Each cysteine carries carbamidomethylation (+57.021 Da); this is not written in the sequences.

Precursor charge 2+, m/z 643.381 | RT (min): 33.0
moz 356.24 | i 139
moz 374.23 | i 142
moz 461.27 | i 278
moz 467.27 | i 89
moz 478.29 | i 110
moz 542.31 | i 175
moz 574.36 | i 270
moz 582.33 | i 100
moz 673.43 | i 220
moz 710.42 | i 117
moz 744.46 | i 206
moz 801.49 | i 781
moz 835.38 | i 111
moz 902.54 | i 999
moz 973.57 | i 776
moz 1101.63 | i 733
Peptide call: LAGAATGAVLSAVGK (0.99)
Mods: none; Formula: C56H100N16O18; Bonds covered: 8 of 14; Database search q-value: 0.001; Specificity: one end was not made by the enzyme; Order not fixed by the main ion series: L1-A2, G3-A4, S11-K15
Labelled peaks:
461.27	y5
467.27	b6-H2O
478.29	y11-H2O 2+
542.31	y13-H2O 2+
574.36	y6
673.43	y7
744.46	y8
801.49	y9
902.54	y10
973.57	y11
1101.63	y13

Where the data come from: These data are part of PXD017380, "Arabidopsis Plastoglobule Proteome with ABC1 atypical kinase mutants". The sample originates from Arabidopsis thaliana. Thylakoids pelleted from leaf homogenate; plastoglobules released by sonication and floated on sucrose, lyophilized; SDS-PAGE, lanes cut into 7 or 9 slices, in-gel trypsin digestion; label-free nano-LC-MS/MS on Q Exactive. The sample: strain: Col-0; time: 2.5 weeks growth; medium: soil, 16 hour photoperiod. The protease here was trypsin. Analysis was carried out on Q Exactive.